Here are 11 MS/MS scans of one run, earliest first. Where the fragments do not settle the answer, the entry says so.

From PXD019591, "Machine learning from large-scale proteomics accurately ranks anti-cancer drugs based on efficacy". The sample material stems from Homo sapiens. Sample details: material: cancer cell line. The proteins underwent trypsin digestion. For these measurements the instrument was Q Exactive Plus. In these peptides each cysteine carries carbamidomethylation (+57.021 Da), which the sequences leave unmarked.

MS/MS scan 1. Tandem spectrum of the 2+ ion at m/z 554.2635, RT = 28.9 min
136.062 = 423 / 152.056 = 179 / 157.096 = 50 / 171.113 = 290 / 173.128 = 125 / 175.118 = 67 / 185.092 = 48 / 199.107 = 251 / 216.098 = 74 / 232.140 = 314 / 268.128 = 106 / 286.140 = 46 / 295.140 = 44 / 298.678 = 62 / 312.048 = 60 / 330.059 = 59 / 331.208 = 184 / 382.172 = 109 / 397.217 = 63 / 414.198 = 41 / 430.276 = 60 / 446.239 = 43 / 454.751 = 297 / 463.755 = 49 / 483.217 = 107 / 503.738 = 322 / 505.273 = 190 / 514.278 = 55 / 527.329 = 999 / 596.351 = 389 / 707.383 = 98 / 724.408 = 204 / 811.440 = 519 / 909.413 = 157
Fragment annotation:
int(VG): 157.096
a(2): 171.113
y(1): 175.118
int(PS): 185.092
b(2): 199.107
int(SQ): 216.098
y(2): 232.140
b(3)-H2O: 268.128
b(3): 286.140
y(6)-H3PO4^2: 298.678
y(3): 331.208
b(4): 414.198
y(4): 430.276
y(9)-H3PO4^2: 454.751
b(5)-H3PO4: 483.217
y(9)^2: 503.738
p-H3PO4^2: 505.273
y(5): 527.329
y(6)-H3PO4: 596.351
y(7)-H3PO4: 724.408
y(8)-H3PO4: 811.440
y(8): 909.413
Leading candidate: TPSQS[Phospho]PVVGR, probability 99%
Formula: C43H75N14O18P
Monoisotopic mass: 1106.5121 Da

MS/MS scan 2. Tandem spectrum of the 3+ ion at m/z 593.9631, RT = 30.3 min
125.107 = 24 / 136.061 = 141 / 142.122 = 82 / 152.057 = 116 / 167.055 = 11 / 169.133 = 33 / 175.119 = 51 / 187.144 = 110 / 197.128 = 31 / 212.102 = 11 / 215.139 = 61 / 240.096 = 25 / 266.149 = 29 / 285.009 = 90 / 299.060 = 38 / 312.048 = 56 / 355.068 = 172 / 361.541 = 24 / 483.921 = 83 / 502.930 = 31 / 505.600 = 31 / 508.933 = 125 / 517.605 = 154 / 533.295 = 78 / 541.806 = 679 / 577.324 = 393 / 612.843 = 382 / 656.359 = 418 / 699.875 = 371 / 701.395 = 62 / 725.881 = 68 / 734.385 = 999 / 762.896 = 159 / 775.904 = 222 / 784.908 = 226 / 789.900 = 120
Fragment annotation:
y(1): 175.119
a(2): 187.144
b(2)-H2O: 197.128
b(2): 215.139
y(9)-NH3^2: 533.295
y(9)^2: 541.806
y(10)^2: 577.324
y(11)^2: 612.843
y(12)^2: 656.359
y(13)^2: 699.875
y(6): 701.395
y(14)-H3PO4^2: 734.385
y(15)-H3PO4^2: 784.908
Leading candidate: LTS[Phospho]SSAAPQRPISTQR, probability 95%
Formula: C70H123N24O28P
Monoisotopic mass: 1778.8676 Da

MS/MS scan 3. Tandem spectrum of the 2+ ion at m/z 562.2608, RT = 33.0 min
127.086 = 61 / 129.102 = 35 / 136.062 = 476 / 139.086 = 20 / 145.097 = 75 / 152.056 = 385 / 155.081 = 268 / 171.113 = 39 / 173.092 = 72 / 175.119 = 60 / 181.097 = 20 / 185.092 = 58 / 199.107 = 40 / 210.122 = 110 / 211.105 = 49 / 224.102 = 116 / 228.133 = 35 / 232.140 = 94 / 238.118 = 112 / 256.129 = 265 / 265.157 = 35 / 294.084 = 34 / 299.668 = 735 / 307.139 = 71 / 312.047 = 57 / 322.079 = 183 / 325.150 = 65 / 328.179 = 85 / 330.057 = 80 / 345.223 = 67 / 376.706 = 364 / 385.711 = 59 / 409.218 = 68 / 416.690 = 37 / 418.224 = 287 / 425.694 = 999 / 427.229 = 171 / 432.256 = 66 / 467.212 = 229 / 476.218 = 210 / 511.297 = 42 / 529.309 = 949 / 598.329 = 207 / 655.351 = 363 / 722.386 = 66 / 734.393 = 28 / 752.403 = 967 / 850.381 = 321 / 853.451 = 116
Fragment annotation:
a(2): 145.097
b(2)-H2O: 155.081
int(LG): 171.113
b(2): 173.092
y(1): 175.119
int(TP-H2O): 181.097
int(PS): 185.092
int(TP): 199.107
y(2): 232.140
b(3)-H2O: 256.129
y(5)^2: 265.157
y(6)-H3PO4^2: 299.668
int(PGS[Phospho]): 322.079
y(7)-H3PO4^2: 328.179
y(3): 345.223
y(8)-H3PO4^2: 376.706
y(8)-H2O^2: 416.690
y(8)^2: 425.694
y(9)-H3PO4^2: 427.229
y(4): 432.256
y(9)-H2O^2: 467.212
y(9)^2: 476.218
y(5)-H2O: 511.297
y(5): 529.309
y(6)-H3PO4: 598.329
y(7)-H3PO4: 655.351
y(8)-H3PO4: 752.403
y(8): 850.381
y(9)-H3PO4: 853.451
Leading candidate: ATTPGS[Phospho]PSLGR, probability 99%
Formula: C43H75N14O19P
Monoisotopic mass: 1122.5071 Da

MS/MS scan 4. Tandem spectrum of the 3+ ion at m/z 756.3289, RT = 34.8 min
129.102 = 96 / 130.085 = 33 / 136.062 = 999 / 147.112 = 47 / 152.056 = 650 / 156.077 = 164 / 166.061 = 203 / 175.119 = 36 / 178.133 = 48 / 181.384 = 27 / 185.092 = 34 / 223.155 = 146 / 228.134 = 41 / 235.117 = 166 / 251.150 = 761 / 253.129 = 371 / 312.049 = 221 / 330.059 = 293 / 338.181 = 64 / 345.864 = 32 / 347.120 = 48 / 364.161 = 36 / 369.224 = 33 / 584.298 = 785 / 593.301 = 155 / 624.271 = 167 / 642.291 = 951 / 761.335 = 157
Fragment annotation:
y(1): 156.077
a(2): 223.155
y(2)-H2O: 235.117
b(2): 251.150
y(2): 253.129
b(3): 338.181
int(SDSG): 347.120
y(3)-NH3: 364.161
y(5): 624.271
y(6): 761.335
Leading candidate: LHSDSGISVDSQS[Phospho]LHDQQPH, probability 25% or LHSDSGISVDS[Phospho]QSLHDQQPH, probability 25% or LHSDSGIS[Phospho]VDSQSLHDQQPH, probability 20% or LHSDS[Phospho]GISVDSQSLHDQQPH, probability 15% or none of these, probability 15%
The site of the modification is ambiguous.

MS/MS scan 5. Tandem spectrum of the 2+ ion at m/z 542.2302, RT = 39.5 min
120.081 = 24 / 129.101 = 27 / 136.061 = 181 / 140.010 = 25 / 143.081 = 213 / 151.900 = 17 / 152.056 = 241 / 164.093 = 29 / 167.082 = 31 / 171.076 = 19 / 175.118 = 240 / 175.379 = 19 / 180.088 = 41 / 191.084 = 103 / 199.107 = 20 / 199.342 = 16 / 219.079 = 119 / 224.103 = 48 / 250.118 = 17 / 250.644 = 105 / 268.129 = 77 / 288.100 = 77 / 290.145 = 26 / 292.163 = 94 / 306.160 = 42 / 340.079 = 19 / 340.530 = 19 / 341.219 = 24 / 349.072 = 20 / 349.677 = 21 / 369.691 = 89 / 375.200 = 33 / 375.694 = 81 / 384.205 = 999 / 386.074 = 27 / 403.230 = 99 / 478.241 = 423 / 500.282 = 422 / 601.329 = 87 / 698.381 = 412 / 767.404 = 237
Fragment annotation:
y(1): 175.118
a(2): 191.084
int(PT): 199.107
b(2): 219.079
y(4)^2: 250.644
b(3)-H3PO4: 288.100
y(2): 290.145
y(5)-H2O^2: 292.163
y(7)-H3PO4^2: 384.205
b(3): 386.074
y(3): 403.230
y(4): 500.282
y(5): 601.329
y(6): 698.381
y(7)-H3PO4: 767.404
Leading candidate: SMS[Phospho]PTPLDR, probability 99%
Formula: C41H71N12O18PS
Monoisotopic mass: 1082.4468 Da

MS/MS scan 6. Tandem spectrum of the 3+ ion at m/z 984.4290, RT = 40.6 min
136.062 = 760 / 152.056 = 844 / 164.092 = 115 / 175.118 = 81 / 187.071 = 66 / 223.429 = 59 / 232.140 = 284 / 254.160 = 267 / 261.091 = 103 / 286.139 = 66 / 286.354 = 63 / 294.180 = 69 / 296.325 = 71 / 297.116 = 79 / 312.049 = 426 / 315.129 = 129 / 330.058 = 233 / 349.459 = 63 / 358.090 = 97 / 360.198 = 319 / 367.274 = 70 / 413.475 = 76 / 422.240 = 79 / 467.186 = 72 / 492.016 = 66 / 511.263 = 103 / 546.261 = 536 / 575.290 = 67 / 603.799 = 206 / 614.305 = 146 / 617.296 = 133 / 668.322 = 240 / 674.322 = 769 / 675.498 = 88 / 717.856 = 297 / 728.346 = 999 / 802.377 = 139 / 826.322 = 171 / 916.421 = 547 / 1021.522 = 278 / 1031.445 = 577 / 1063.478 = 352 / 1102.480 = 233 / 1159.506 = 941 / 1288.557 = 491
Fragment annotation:
y(1): 175.118
int(GE): 187.071
y(2): 232.140
b(2): 254.160
int(ME): 261.091
int(GEV): 286.139
int(PPV): 294.180
int(QGE-H2O): 297.116
int(QGE): 315.129
y(3): 360.198
int(PPVQ): 422.240
b(9)-H3PO4^2: 511.263
y(5): 546.261
b(10)-H3PO4^2: 575.290
b(11)-H3PO4^2: 603.799
b(5)-H3PO4: 614.305
y(6): 617.296
b(12)-H3PO4^2: 668.322
y(7): 674.322
b(13)-H3PO4^2: 717.856
b(6)-H3PO4: 728.346
y(8): 802.377
b(6): 826.322
y(9): 916.421
b(9)-H3PO4: 1021.522
y(10): 1031.445
y(21)^2: 1063.478
y(11): 1102.480
y(12): 1159.506
y(13): 1288.557
Leading candidate: RPQYS[Phospho]NPPVQGEVMEGADNQGAGEQGR, probability 99%
Formula: C117H184N39O47PS
Monoisotopic mass: 2950.2665 Da

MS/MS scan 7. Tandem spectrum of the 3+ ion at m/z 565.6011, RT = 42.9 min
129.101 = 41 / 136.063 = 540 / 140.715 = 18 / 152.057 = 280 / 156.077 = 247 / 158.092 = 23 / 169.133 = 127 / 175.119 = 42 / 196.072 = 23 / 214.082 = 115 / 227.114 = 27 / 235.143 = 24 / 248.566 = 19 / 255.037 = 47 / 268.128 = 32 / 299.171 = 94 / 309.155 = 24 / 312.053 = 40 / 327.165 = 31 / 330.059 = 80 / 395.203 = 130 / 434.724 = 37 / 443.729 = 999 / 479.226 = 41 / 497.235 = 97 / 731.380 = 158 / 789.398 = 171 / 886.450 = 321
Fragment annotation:
y(1): 156.077
b(3)-H3PO4: 214.082
y(2): 227.114
b(2): 255.037
b(4)-H3PO4: 327.165
y(8)^2: 395.203
y(9)-H2O^2: 434.724
y(9)^2: 443.729
y(8): 789.398
y(9): 886.450
Leading candidate: SS[Phospho]GLSTPVPPSAGHLAH, probability 45% or S[Phospho]SGLSTPVPPSAGHLAH, probability 40% or none of these, probability 15%
The site of the modification is ambiguous.

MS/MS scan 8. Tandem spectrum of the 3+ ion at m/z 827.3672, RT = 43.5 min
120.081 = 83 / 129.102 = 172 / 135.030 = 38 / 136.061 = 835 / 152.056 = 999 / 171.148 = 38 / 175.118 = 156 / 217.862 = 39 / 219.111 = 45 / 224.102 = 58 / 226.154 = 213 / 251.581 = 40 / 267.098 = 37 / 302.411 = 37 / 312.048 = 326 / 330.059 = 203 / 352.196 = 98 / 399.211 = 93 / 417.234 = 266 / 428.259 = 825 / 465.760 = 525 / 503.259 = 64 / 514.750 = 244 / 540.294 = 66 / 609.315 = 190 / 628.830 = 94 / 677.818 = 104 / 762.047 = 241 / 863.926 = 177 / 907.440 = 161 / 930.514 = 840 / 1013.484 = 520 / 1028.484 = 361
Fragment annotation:
imm. F: 120.081
y(1): 175.118
b(2): 219.111
int(PK): 226.154
y(9)-H3PO4^2: 417.234
y(4): 428.259
y(10)-H3PO4^2: 465.760
y(10)^2: 514.750
b(5): 540.294
b(6)-H3PO4: 609.315
b(13)-H3PO4^2: 677.818
y(10)-H3PO4: 930.514
y(10): 1028.484
Leading candidate: FAAHIS[Phospho]PAQGS[Phospho]PKPPPAAS[Phospho]PGVR, probability 85% or none of these, probability 15%
Formula: C101H161N30O37P3
Monoisotopic mass: 2479.0852 Da

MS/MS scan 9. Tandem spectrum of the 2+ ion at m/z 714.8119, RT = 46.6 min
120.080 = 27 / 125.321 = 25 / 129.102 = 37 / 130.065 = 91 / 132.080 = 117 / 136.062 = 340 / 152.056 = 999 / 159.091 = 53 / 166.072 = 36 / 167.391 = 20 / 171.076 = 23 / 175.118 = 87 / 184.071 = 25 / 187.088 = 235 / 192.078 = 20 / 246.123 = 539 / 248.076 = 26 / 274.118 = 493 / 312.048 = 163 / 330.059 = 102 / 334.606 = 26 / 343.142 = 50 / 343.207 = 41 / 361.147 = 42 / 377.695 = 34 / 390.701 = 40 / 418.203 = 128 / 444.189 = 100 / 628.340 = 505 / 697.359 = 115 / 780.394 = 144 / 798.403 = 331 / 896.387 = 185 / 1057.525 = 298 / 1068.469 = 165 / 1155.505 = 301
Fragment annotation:
imm. W: 159.091
y(1): 175.118
a(2): 246.123
b(2): 274.118
b(3)-H2O: 343.142
b(3): 361.147
y(4): 418.203
b(4)-H2O: 444.189
y(6): 628.340
y(7)-H3PO4: 697.359
y(8)-H3PO4: 798.403
y(8): 896.387
y(11)-H3PO4: 1057.525
y(10): 1068.469
y(11): 1155.505
Leading candidate: SWSTATS[Phospho]PLGGER, probability 95%
Formula: C57H90N17O24P
Monoisotopic mass: 1427.6082 Da

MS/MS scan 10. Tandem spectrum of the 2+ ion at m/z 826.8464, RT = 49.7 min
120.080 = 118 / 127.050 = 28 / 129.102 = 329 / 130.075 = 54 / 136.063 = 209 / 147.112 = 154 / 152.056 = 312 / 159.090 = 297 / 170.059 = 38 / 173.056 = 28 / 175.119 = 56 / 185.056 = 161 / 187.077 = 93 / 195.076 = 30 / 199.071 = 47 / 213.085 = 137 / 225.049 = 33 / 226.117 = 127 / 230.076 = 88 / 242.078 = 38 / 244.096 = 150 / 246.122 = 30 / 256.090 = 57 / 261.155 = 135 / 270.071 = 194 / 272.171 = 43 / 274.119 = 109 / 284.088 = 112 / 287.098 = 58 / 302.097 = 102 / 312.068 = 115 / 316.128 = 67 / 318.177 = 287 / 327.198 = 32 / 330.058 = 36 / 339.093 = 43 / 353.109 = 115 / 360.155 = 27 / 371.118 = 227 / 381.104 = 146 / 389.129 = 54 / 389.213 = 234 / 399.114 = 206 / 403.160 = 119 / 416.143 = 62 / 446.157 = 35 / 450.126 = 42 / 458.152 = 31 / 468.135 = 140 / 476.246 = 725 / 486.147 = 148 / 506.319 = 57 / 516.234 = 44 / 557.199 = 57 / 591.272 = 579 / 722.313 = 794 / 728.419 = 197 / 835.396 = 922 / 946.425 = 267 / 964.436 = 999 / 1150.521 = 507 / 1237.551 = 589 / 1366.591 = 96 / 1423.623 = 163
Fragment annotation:
y(1)-H2O: 129.102
y(1): 147.112
imm. W: 159.090
int(N[Deamidated]G): 173.056
b(2): 230.076
int(SW-CO): 246.122
y(2): 261.155
b(3)-NH3: 270.071
int(SW): 274.119
int(N[Deamidated]GE-H2O): 284.088
b(3): 287.098
int(N[Deamidated]GE): 302.097
int(WE): 316.128
y(3): 318.177
int(LMD): 360.155
int(N[Deamidated]GES): 389.129
y(4): 389.213
b(4)-NH3: 399.114
int(ESW): 403.160
b(4): 416.143
y(5): 476.246
b(5)-NH3: 486.147
y(6): 591.272
y(7): 722.313
y(8): 835.396
y(9)-H2O: 946.425
y(9): 964.436
y(10): 1150.521
y(11): 1237.551
y(12): 1366.591
y(13): 1423.623
Leading candidate: NN[Deamidated]GESWELMDSAGNK, probability 98%
Formula: C67H101N19O28S
Monoisotopic mass: 1651.6784 Da

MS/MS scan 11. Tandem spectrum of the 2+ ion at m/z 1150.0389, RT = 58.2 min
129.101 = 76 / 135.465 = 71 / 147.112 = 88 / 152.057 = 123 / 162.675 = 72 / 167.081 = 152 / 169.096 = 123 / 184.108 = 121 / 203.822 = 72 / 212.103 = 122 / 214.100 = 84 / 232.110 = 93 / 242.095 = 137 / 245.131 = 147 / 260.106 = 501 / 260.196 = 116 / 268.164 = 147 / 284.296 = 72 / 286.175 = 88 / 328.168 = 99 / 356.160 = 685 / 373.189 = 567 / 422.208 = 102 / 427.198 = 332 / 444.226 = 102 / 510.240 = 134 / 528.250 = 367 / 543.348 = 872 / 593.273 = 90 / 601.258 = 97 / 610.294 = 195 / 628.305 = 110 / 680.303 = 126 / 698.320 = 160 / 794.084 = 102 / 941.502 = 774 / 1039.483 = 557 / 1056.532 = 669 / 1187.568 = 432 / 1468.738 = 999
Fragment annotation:
y(1)-H2O: 129.101
y(1): 147.112
int(PA): 169.096
a(2): 232.110
b(2)-H2O: 242.095
int(ML): 245.131
b(2): 260.106
y(2): 260.196
int(LAT-H2O): 268.164
int(LAT): 286.175
b(3)-NH3: 356.160
b(3): 373.189
b(4)-NH3: 427.198
b(4): 444.226
b(5)-NH3: 528.250
y(5): 543.348
b(6)-H2O: 628.305
y(10)-H3PO4: 941.502
y(10): 1039.483
y(11)-H3PO4: 1056.532
y(12)-H3PO4: 1187.568
y(15)-H3PO4: 1468.738
Leading candidate: QMLATTSPALMN[Deamidated]GS[Phospho]GQSPSVLK, probability 85% or none of these, probability 15%
Formula: C93H160N25O36PS2
Monoisotopic mass: 2298.0637 Da